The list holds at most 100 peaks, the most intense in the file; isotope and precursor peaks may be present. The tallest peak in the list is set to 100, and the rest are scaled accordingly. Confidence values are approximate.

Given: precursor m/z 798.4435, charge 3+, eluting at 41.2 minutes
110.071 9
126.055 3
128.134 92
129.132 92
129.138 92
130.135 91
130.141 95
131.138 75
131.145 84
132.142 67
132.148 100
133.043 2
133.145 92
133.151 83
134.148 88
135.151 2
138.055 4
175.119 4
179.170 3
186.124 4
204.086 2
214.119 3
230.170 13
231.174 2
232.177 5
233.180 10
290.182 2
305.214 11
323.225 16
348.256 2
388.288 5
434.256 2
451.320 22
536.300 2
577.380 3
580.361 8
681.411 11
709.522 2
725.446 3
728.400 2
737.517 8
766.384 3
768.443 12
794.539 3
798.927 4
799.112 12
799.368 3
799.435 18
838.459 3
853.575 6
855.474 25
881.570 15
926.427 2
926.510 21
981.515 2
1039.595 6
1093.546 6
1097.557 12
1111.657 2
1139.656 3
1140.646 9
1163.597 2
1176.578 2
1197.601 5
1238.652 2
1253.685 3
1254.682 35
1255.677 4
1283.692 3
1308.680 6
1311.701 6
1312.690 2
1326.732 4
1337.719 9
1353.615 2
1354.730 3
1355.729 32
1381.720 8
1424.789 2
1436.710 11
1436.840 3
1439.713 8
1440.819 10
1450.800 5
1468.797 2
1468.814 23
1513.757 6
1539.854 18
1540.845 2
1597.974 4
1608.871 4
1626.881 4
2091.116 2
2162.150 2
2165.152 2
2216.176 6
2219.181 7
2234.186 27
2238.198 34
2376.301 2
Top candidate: [TMTpro]-K[TMTpro]GSPC[Carbamidomethyl]DTLASSTEK[TMTpro]
Confidence in the match: very high, 99%
Modifications: a TMTpro tag on the N-terminus, a TMTpro tag on K1, carbamidomethylation on C5 and a TMTpro tag on K14
Molecular formula: C83[13C]21H176N20[15N]6O34S
Calculated mass: 2392.3090 Da
Mass error: -0.1 ppm
Intensity explained: 73%
Cleavages seen: 11 of 13
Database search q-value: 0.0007
What each peak is:
| m/z | ion |
|---|---|
| 128.134 | reporter ion |
| 129.132 | reporter ion |
| 129.138 | reporter ion |
| 130.135 | reporter ion |
| 130.141 | reporter ion |
| 131.138 | reporter ion |
| 131.145 | reporter ion |
| 132.142 | reporter ion |
| 132.148 | reporter ion |
| 133.043 | immonium C(cam) |
| 133.145 | reporter ion |
| 133.151 | reporter ion |
| 134.148 | reporter ion |
| 135.151 | reporter ion |
| 305.214 | tag ion |
| 451.320 | y1 |
| 580.361 | y2 |
| 681.411 | y3 |
| 709.522 | a1 |
| 737.517 | b1 |
| 768.443 | y4 |
| 794.539 | b2 |
| 853.575 | a3 |
| 855.474 | y5 |
| 881.570 | b3 |
| 926.510 | y6 |
| 1039.595 | y7 |
| 1140.646 | y8 |
| 1238.652 | y9-NH3 |
| 1253.685 | b6 |
| 1326.732 | a7 |
| 1354.730 | b7 |

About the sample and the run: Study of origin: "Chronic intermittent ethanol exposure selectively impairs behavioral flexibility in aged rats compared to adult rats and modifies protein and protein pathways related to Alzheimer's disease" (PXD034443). The sample was obtained from Rattus norvegicus. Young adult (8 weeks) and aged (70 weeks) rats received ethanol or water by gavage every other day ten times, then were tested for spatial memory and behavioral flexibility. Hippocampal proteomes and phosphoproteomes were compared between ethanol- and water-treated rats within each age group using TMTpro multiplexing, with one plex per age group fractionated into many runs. The sample: material: hippocampus; time: aged (70 weeks old at start); tmt mix: ethanol gavage and water gavage rats; fraction: 6. Digestion was done with trypsin. Data were collected on Q Exactive HF.